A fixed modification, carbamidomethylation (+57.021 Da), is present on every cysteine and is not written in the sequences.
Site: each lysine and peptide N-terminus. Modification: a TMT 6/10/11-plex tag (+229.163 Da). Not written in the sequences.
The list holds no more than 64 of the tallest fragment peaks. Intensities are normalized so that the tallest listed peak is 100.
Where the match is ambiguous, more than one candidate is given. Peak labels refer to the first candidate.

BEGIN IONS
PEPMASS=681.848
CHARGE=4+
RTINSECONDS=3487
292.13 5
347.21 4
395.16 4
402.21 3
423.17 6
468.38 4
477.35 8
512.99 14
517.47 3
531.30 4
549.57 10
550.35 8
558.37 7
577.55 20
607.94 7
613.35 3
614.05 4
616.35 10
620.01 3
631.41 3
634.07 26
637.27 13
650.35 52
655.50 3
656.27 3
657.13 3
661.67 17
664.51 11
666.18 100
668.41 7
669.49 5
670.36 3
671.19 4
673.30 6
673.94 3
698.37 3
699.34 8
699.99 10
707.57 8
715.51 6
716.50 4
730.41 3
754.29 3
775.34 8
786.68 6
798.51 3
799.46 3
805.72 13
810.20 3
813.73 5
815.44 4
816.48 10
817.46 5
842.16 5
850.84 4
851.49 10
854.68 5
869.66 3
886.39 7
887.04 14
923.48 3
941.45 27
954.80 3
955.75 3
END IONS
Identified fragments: 402.21 (y3), 531.30 (y4), 668.41 (y5), 815.44 (y6), 664.51 (y11^2+), 637.27 (y16^3+), 616.35 (b4), 715.51 (b5), 816.48 (b6), 477.35 (b7^2+), 512.99 (b8^2+), 577.55 (b9^2+), 634.07 (b10^2+), 805.72 (b13^2+), 650.35 (y5-H2O), 817.46 (b6 isotope)
Candidate peptides:
1. SSVLVTHAELMPDQTAM[Oxidation]HEVQR (prob. 90%)
2. SSVLVTHAELM[Oxidation]PDQTAMHEVQR (prob. 10%)
Modified residues: oxidation on M17 | Formula: C112[13C]4H191N32[15N]O38S2 | Theoretical neutral mass: 2723.3574 Da | Bonds covered: 13 of 21 | From protein: DmX-like protein 2 (DMXL2, Q8TDJ6) | Location: 325-346 | Stretches of unproven order: S1-L4, P12-D13, Q14-A16, V20-R22

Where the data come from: Sampled organism(s): Homo sapiens. Sample details: run type: fraction series; strain: Jurkat; material: cells; health: T-cell acute lymphoblastic leukemia cell line; time: 4 hours; tmt channels: vehicle (DMSO) x3, ALV1 1 µM, ALV2 1 µM; fraction: 6. Digestion enzyme: trypsin. MS/MS on Orbitrap Fusion Lumos, fragmentation by CID. Fragment tolerance: 0.5 m/z.